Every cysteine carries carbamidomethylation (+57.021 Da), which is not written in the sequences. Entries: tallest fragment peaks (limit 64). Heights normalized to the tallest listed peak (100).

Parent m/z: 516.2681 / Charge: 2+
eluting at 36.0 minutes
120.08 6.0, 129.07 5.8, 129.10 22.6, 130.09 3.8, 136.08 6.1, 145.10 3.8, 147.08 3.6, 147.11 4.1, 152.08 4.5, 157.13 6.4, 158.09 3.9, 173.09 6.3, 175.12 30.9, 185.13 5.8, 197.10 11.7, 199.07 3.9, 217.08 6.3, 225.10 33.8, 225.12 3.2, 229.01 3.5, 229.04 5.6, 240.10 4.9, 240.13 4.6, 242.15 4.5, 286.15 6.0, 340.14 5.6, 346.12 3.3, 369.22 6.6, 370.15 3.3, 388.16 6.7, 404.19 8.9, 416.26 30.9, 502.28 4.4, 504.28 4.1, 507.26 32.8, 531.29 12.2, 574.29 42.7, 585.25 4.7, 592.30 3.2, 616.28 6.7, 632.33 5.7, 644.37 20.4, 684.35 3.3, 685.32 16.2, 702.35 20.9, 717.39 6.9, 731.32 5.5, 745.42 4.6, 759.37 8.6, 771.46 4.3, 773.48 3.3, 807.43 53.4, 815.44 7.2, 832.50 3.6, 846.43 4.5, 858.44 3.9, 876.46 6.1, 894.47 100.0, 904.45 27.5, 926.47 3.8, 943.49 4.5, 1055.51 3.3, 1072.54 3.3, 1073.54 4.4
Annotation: 136.08 Y immonium | 158.09 y1-NH3 | 175.12 y1 | 197.10 a2 | 225.10 b2 | 242.15 internal LQ | 286.15 y2-NH3 | 370.15 b3-H2O | 388.16 b3 | 416.26 y3 | 507.26 prec-H2O(2+) | 531.29 y4 | 616.28 b5 | 644.37 y5 | 807.43 y6 | 876.46 y7-H2O | 894.47 y7
Assignment: HSYIDLQR
Confidence in the match: 0.99
PTMs: none | Monoisotopic mass: 1030.5196 Da | Backbone bonds with an ion: 6 of 7 | Protein: Protein FAM171A1 (FAM171A1, Q5VUB5) | Protein's organism: Homo sapiens

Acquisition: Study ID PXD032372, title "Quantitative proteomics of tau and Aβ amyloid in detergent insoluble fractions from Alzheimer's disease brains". Taxon: Homo sapiens. Sample conditions: material: frontal cortex; clinical group: Alzheimer's disease. Protein cleavage by trypsin. The peptide ions were fragmented by HCD; the mass spectrometer was Orbitrap Eclipse.